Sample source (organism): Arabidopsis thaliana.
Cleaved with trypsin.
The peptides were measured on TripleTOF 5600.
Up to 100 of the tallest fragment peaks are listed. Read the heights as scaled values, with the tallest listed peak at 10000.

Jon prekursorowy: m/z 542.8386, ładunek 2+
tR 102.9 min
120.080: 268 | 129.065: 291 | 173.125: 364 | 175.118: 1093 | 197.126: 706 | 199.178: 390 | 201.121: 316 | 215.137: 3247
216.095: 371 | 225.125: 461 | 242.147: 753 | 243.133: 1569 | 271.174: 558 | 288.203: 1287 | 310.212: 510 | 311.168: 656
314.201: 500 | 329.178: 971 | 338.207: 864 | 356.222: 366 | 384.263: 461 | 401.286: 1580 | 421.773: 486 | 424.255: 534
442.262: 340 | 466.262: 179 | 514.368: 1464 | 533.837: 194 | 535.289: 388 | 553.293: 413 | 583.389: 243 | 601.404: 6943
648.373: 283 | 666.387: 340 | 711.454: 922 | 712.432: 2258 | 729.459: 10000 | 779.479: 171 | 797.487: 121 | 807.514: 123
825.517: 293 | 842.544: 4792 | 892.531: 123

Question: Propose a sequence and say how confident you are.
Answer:
1. ELIQSLLIR - 0.99

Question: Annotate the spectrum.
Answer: 175.12 (y1+), 288.20 (y2+), 401.29 (y3+), 514.37 (y4+), 601.40 (y5+), 729.46 (y6+), 842.54 (y7+), 421.77 (y7++), 243.13 (b2+), 356.22 (b3+), 797.49 (b7+), 271.17 (y2-NH3+), 384.26 (y3-NH3+), 583.39 (y5-H2O+), 711.45 (y6-H2O+), 712.43 (y6-NH3+), 825.52 (y7-NH3+), 225.13 (b2-H2O+), 338.21 (b3-H2O+), 466.26 (b4-H2O+), 553.29 (b5-H2O+), 666.39 (b6-H2O+), 215.14 (a2+), 533.84 (precursor-H2O++), 216.10 (int(QS)), 242.15 (int(IQ)), 442.26 (int(LIQS))

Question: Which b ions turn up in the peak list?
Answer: b2, b3 and b7.

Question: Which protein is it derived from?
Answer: Serine/threonine-protein kinase TOR (TOR, Q9FR53), residues 1860 to 1868; the same sequence is also encoded elsewhere (other genes: 2).

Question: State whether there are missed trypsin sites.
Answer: None were missed.